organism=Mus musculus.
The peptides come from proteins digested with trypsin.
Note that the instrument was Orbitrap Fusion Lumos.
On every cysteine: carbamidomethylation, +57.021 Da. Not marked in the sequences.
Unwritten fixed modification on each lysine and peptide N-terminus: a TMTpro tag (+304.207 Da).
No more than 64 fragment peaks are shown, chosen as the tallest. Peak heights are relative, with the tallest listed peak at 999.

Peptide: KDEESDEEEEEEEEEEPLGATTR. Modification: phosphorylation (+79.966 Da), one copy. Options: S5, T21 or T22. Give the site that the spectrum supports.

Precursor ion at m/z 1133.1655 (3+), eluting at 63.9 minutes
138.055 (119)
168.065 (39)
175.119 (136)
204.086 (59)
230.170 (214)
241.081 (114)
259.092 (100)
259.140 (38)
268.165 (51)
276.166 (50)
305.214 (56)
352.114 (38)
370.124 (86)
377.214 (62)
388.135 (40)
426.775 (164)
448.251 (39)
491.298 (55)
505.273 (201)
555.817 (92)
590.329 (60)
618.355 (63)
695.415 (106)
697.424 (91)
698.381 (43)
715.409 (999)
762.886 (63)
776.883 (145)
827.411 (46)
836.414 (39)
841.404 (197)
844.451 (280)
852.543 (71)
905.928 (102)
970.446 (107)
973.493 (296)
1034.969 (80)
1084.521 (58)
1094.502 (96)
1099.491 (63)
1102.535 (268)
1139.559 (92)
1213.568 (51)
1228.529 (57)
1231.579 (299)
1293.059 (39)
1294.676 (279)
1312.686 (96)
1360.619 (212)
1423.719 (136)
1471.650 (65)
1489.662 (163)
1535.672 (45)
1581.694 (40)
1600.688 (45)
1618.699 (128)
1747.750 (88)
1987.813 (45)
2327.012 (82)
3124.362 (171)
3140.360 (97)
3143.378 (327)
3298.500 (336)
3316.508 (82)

Ion(s) y7+ at 715.409, y9+ at 973.493 and y11+ at 1231.579: match for S5, no match for T21. Judged by y7+ at 715.409, y9+ at 973.493 and y11+ at 1231.579, the fit is to S5 and not to T22. Modified at S5: KDEES[+79.9663]DEEEEEEEEEEPLGATTR.

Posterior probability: 0.99
Fragment assignments:
175.119 → y1+
276.166 → y2+
377.214 → y3+
448.251 → y4+
505.273 → y5+
618.355 → y6+
715.409 → y7+
844.451 → y8+
973.493 → y9+
1102.535 → y10+
1231.579 → y11+
1360.619 → y12+
1489.662 → y13+
1618.699 → y14+
1747.750 → y15+
852.543 → b2+
426.775 → b2++
491.298 → b3++
555.817 → b4++
259.140 → y2-NH3+
698.381 → y7-NH3+
1084.521 → y10-H2O+
1213.568 → y11-H2O+
1471.650 → y13-H2O+
1600.688 → y14-H2O+
1987.813 → y17-H2O+
590.329 → b5-H3PO4++
1294.676 → b6-H3PO4+
1423.719 → b7-H3PO4+
776.883 → b8-H3PO4++
841.404 → b9-H3PO4++
905.928 → b10-H3PO4++
970.446 → b11-H3PO4++
1034.969 → b12-H3PO4++
1099.491 → b13-H3PO4++
2327.012 → b14-H3PO4+
1228.529 → b15-H3PO4++
1293.059 → b16-H3PO4++
241.081 → int(EE-H2O)
259.092 → int(EE)
268.165 → int(PLG)
370.124 → int(EEE-H2O)
388.135 → int(EEE)
305.214 → whole tag